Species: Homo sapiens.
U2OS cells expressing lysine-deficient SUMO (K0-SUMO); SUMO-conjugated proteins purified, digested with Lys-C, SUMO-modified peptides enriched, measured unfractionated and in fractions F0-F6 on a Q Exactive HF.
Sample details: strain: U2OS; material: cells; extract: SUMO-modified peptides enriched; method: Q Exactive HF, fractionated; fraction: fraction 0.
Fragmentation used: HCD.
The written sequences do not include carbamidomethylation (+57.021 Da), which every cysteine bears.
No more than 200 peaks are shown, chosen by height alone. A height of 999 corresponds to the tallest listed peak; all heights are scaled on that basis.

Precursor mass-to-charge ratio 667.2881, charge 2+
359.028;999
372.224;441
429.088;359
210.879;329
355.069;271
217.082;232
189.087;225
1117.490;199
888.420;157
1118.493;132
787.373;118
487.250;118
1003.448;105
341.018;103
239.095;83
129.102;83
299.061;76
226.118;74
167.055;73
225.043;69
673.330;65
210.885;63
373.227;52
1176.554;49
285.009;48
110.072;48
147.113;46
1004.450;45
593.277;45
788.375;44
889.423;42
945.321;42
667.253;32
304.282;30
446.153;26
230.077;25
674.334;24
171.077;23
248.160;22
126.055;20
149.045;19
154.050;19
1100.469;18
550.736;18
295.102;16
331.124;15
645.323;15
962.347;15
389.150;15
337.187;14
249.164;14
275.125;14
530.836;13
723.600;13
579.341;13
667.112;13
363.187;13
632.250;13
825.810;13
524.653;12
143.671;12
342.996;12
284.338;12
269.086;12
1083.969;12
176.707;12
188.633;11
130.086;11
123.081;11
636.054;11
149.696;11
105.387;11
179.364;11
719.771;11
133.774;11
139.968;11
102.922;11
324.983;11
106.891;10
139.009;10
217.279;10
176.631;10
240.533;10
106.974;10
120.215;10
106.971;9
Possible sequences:
1. SENDTNWDPQK: high, 99%
Mods: none
Elemental formula: C55H80N16O23
Intensity explained: 40%
Backbone bonds with an ion: 8 of 10
Organism: Homo sapiens
Order not fixed by the main ion series: S1-E2, P9-Q10
Matched peaks: 372.22 is y_3, 217.08 is b_2, 189.09 is a_2, 1117.49 is y_9, 888.42 is y_7, 1118.49 is y_9 M+1, 787.37 is y_6, 487.25 is y_4, 1003.45 is y_8, 129.10 is y_1-H2O, 673.33 is y_5, 373.23 is y_3 M+1, 147.11 is y_1, 1004.45 is y_8 M+1, 788.38 is y_6 M+1, 889.42 is y_7 M+1, 945.32 is b_8-NH3, 446.15 is b_4, 674.33 is y_5 M+1, 1100.47 is y_9-NH3, 550.74 is y_9-NH3²⁺, 331.12 is b_3, 962.35 is b_8, 130.09 is y_1-NH3